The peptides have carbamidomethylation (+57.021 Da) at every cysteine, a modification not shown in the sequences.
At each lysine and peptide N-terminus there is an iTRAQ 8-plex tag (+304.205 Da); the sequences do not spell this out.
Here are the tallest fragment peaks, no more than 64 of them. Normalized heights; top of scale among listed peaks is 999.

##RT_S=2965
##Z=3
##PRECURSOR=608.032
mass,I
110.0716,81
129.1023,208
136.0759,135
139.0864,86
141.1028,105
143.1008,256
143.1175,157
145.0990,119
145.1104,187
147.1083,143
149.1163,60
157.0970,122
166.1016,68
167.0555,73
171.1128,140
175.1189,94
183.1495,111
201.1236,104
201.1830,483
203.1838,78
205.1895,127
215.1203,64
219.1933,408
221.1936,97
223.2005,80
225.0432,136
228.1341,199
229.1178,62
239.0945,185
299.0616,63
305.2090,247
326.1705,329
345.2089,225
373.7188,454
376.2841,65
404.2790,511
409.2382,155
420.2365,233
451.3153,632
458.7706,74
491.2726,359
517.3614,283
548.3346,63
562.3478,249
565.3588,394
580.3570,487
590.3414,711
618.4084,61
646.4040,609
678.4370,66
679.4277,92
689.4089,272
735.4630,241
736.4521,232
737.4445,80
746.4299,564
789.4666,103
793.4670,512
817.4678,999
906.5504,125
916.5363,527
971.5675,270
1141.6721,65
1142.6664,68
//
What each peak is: 451.3153 is y1+; 580.3570 is y2+; 679.4277 is y3+; 736.4521 is y4+; 793.4670 is y5+; 906.5504 is y6+; 420.2365 is b1+; 491.2726 is b2+; 590.3414 is b3+; 689.4089 is b4+; 746.4299 is b5+; 817.4678 is b6+; 916.5363 is b7+; 562.3478 is a3+; 789.4666 is a6+; 129.1023 is internal VG-CO; 143.1175 is internal AV-CO; 157.0970 is internal VG; 171.1128 is internal AV; 201.1236 is internal VE-CO; 228.1341 is internal VGA; 229.1178 is internal VE; 305.2090 is cleaved tag
Assignment: DAVVGAVLGGVEK (99%)
Mods: only the fixed ones | Chemical formula: C67[13C]14H140N20[15N]2O24 | Calculated mass: 1821.0821 Da | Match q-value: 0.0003 | Protein match: Perilipin (A0A6G7QDF4) | Position in protein: 133-145 | Species: Ctenopharyngodon idella

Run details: Protease: trypsin. Tandem mass spectra were obtained on Q Exactive.